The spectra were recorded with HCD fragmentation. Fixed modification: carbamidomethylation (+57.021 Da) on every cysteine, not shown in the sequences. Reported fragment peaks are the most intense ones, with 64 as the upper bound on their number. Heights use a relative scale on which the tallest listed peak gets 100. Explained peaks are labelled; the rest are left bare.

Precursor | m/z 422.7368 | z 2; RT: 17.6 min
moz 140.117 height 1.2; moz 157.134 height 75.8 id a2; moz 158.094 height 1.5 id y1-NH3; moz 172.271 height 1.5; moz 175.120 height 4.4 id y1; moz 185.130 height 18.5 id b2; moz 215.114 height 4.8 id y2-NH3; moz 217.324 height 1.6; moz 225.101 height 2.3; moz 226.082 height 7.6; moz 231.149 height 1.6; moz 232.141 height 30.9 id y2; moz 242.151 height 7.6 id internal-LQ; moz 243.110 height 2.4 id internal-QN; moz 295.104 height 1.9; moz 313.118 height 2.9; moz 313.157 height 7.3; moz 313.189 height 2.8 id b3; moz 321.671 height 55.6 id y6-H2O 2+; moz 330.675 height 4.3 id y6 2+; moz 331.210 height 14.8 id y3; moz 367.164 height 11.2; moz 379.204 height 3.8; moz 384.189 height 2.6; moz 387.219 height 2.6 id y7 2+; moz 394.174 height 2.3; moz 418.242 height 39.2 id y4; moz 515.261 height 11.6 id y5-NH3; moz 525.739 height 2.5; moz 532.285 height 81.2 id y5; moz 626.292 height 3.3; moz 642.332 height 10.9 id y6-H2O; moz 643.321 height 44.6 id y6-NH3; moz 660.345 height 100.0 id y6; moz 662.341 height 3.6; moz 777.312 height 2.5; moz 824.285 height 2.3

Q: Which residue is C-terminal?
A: Arginine, R.

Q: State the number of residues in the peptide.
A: The peptide is 8 residues long.

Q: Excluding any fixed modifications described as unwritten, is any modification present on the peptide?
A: None to report.

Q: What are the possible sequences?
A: ALQNSVGR [confident]

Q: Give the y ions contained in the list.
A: y1, y2, y3, y4, y5, y6 and y7.

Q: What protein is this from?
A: Fibulin-7 (FBLN7, Q53RD9), residues 64 to 71.